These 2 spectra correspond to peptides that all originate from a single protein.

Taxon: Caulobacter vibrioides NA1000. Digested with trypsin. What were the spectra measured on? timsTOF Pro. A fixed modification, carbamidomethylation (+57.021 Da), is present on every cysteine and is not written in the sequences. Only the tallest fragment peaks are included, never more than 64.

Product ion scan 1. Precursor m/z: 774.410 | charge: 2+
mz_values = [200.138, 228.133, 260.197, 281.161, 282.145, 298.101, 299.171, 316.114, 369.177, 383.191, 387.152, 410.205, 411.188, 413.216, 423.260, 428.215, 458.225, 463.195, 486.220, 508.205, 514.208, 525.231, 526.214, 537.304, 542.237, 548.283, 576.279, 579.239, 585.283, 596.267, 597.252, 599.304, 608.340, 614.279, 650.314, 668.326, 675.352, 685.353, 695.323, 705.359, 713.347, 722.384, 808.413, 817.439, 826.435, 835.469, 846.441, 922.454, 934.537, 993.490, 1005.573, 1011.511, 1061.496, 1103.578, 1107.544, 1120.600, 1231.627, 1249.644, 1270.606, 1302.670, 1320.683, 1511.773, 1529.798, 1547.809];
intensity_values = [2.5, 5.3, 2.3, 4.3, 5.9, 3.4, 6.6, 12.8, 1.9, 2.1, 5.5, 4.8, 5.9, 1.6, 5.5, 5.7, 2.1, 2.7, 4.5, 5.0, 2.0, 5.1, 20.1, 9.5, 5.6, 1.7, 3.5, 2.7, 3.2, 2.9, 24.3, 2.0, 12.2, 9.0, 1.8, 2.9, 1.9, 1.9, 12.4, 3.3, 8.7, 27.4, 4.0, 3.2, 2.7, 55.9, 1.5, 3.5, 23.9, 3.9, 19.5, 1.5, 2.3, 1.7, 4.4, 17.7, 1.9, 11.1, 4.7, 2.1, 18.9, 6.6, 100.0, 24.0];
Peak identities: 200.138 a(2), 228.133 b(2), 260.197 y(2), 281.161 b(3)-H2O, 282.145 b(3)-NH3, 298.101 int(AED-H2O), 299.171 b(3), 316.114 int(AED), 387.152 int(AEDA), 410.205 b(4)-H2O, 411.188 b(4)-NH3, 413.216 int(LNAN), 423.260 y(3), 428.215 b(4), 463.195 int(NANY), 525.231 b(5)-H2O, 526.214 b(5)-NH3, 537.304 y(4), 596.267 b(6)-H2O, 597.252 b(6)-NH3, 608.340 y(5), 614.279 b(6), 685.353 a(7), 705.359 y(6)-NH3, 713.347 b(7), 722.384 y(6), 808.413 b(8)-H2O, 826.435 b(8), 835.469 y(7), 934.537 y(8), 1005.573 y(9), 1011.511 b(10), 1103.578 y(10)-NH3, 1107.544 b(11)-H2O, 1120.600 y(10), 1231.627 y(11)-H2O, 1249.644 y(11), 1270.606 b(12)-H2O, 1302.670 y(12)-H2O, 1320.683 y(12), 1547.809 prec
Potential peptides:
1. QVAEDAVLNANYIK (0.99)

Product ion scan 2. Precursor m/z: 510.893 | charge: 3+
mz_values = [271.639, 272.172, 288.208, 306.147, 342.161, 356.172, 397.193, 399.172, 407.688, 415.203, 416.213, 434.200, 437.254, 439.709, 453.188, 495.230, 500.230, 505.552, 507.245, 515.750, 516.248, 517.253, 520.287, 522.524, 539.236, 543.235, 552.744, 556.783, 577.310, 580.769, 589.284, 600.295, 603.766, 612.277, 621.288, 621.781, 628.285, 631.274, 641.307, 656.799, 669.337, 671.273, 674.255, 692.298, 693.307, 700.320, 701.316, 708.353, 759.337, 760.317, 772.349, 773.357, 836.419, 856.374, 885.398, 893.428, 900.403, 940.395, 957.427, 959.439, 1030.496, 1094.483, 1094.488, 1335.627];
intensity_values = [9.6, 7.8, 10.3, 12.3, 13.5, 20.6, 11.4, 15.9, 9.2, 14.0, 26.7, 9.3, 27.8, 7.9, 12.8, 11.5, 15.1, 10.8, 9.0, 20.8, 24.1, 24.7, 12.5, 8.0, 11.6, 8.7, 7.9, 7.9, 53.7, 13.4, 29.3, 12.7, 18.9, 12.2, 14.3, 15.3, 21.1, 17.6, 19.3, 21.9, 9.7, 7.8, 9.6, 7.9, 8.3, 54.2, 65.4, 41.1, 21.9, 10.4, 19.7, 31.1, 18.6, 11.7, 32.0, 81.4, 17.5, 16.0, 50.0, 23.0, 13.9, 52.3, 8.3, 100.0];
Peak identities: 306.147 int(SAF), 356.172 int(AFH), 437.254 y(3), 520.287 y(4)-CH4SO, 539.236 y(9)-NH3++, 577.310 y(5)-CH4SO, 589.284 y(10)-CH4SO++, 621.288 y(10)++, 631.274 b(6), 641.307 y(5), 656.799 y(11)++, 700.320 y(12)++, 708.353 y(6)-CH4SO, 759.337 b(7), 772.349 y(6), 893.428 y(8)-CH4SO, 900.403 y(7), 940.395 y(8)-NH3, 957.427 y(8), 1030.496 y(9)-CH4SO, 1094.488 y(9), 1335.627 y(12)-CH4SO
Potential peptides:
1. MSAFHGQMGM[+15.9949]YVR (0.98)

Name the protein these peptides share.
Probable glycine dehydrogenase (decarboxylating) subunit 2 (gcvPB, Q9A354).

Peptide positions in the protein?
MSAFHGQMGMYVR (352-364), QVAEDAVLNANYIK (379-392).

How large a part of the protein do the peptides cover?
The protein has 524 residues and they cover 27 of them (5%).